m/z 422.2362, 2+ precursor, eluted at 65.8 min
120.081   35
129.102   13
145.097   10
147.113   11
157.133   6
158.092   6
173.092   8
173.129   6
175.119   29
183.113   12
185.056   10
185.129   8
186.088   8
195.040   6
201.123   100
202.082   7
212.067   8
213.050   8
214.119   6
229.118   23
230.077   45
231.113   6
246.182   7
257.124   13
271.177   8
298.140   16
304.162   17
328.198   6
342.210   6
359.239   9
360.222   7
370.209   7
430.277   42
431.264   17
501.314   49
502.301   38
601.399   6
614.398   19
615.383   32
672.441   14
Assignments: [(175.119, "y1+"), (359.239, "y3+"), (430.277, "y4+"), (501.314, "y5+"), (614.398, "y6+"), (230.077, "b2+"), (158.092, "y1-NH3+"), (271.177, "y2-NH3+"), (342.210, "y3-NH3+"), (212.067, "b2-H2O+"), (213.050, "b2-NH3+"), (202.082, "a2+"), (214.119, "int AAA"), (370.209, "int NLAA")]
Shortlist: {"DNLAAALR": "99%"}
Modified residues: none | Formula: C35H62N12O12 | Theoretical neutral mass: 842.4610 Da | Error: -3.8 ppm | Backbone bonds with an ion: 5 of 7 | Measured neutral mass: 842.458 Da

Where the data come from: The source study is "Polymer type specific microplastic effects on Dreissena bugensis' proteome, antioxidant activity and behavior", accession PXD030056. Origin (species): Dreissena rostriformis bugensis. The peptides come from proteins digested with trypsin. Acquired on Q Exactive HF-X.